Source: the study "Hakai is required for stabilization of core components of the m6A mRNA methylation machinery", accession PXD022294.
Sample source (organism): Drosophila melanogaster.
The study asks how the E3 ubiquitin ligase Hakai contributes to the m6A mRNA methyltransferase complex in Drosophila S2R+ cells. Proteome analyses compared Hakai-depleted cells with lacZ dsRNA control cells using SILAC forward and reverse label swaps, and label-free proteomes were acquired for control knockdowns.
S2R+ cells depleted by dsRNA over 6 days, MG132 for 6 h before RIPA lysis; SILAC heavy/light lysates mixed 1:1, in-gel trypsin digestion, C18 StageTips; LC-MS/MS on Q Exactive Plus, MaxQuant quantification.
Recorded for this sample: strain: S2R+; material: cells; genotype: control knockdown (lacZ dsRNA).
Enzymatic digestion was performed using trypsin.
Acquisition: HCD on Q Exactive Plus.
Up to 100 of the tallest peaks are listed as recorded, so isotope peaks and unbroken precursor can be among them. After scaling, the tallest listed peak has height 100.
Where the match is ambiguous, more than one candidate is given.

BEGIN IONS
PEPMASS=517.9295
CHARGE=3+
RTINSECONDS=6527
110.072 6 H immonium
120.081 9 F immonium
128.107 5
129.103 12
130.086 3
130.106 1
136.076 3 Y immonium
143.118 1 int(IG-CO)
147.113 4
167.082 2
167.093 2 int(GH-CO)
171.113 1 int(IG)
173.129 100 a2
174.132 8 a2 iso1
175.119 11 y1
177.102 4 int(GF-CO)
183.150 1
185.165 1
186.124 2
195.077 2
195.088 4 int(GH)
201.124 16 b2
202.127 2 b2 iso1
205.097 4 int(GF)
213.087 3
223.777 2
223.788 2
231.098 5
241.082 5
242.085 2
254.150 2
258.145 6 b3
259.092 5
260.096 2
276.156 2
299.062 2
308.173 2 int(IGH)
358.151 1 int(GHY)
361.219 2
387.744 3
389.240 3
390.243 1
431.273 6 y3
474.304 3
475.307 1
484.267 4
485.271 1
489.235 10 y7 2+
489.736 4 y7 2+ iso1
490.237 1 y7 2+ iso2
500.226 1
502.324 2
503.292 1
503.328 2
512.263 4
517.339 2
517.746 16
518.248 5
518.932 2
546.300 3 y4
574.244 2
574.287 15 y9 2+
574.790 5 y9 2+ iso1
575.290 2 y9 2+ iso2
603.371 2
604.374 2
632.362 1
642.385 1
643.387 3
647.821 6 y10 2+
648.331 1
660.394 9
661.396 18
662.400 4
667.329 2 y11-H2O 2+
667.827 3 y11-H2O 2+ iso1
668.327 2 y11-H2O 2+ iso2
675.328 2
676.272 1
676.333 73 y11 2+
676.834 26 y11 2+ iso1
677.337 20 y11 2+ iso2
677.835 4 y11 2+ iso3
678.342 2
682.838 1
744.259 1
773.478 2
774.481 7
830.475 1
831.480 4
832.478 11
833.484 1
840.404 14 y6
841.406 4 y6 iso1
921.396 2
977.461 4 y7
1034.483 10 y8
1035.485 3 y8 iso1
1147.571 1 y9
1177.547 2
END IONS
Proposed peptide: SIGFIGHYMDQKR
Certainty: very high, 99%
Calculated mass: 1550.7664 Da; Bonds covered: 9 of 12; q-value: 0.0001; Observed mass: 1550.767 Da